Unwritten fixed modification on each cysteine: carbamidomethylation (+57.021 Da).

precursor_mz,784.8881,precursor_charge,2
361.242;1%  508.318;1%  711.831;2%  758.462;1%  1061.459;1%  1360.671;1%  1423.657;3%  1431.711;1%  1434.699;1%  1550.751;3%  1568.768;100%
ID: HACANQEHIFK[hydroxyisobutyryl]K - 0.40
Annotated peaks:
ion	m/z
y2	361.242
y3	508.318
y5	758.462
y10	1360.671
y11	1431.711
b9	1061.459
b11++	711.831
precursor	1568.768

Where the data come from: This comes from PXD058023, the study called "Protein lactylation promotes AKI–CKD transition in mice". The sample derives from Mus musculus. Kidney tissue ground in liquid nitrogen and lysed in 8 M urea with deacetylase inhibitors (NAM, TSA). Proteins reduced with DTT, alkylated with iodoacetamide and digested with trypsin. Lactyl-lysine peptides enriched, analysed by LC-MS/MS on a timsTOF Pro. Experimental condition: material: kidney. Peptides were produced with trypsin as the protease. Instrument for these spectra: timsTOF Pro. Peaks come from MaxQuant's processed lists, in which most multiply charged fragments are given as 1+.